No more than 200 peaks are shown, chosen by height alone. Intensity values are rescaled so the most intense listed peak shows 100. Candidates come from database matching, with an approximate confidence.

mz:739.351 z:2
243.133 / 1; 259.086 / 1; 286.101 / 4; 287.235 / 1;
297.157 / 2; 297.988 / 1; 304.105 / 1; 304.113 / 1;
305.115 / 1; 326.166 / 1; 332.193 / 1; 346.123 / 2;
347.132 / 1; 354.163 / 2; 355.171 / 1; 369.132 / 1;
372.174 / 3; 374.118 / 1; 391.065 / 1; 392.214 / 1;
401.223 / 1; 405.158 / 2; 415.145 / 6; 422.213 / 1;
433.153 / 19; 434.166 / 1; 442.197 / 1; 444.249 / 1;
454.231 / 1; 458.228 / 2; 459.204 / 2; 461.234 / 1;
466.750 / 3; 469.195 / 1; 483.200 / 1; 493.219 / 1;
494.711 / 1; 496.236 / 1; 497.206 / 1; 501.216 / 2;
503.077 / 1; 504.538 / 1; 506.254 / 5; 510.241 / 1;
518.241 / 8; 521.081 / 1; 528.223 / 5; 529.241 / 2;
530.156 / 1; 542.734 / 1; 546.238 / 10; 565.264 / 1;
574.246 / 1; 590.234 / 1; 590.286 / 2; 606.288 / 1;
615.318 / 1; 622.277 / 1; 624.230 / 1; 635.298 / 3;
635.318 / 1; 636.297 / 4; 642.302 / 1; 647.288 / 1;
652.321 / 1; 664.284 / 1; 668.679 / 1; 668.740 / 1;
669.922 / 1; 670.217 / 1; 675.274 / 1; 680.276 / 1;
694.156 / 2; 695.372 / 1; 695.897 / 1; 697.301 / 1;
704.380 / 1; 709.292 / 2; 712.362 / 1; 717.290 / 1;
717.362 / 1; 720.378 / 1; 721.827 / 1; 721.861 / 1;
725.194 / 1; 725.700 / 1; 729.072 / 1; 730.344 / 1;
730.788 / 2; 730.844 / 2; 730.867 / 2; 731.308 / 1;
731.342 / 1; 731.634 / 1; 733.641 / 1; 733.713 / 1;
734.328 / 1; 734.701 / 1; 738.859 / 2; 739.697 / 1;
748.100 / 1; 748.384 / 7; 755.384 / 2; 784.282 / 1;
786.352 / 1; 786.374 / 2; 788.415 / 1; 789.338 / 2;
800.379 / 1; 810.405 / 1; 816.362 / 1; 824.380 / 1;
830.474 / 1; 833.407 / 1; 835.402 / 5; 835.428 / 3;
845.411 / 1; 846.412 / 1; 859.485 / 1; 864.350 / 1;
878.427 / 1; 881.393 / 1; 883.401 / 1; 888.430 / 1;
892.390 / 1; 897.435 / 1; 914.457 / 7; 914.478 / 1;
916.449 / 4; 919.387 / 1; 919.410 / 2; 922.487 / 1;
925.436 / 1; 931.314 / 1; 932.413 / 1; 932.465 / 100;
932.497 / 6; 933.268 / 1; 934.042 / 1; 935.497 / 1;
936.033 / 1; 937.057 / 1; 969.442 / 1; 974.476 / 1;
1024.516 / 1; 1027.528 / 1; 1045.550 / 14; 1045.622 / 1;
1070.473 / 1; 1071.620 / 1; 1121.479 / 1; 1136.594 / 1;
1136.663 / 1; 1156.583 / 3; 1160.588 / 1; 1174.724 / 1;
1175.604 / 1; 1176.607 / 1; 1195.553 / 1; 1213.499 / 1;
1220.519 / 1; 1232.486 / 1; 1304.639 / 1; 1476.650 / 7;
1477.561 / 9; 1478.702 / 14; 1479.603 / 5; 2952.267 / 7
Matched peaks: y4 392.214, y5 +N 506.254, y6 +E 635.298, y7 +L 748.384, y9 +PS 932.465, y10 +L 1045.550, y12++ +EE 652.321, b3 +SSE 304.113, b4 +E 433.153, b5 +L 546.238, y9-H2O 914.457, y9-NH3++ 458.228, y10-H2O 1027.528, y11-H2O 1156.583, b3-H2O 286.101, b4-H2O 415.145, b5-H2O 528.223, a4 405.158, a5 518.241, p-H2O++ 730.344, p-NH3++ 730.844, internal-EL 243.133, internal-SEE 346.123, internal-EEL-H2O 354.163, internal-EEL 372.174, internal-SEEL 459.204, p-NH3++ isotope 731.342
Rank 1: SSEELPSLENTGSK
Probability: 99%
Intensity explained: 51%; Protein match: Adenylate kinase 9 (Ak9, G3UYQ4); Protein positions: 491-504; Organism: Mus musculus; Order taken from the database: P6-S7, T11-K14

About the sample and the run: The sample material stems from Mus musculus. Sample details: material: sperm; genotype: wild type; extract: urea lysate, trypsin digest. Protease used: trypsin. Instrument of acquisition: timsTOF Pro.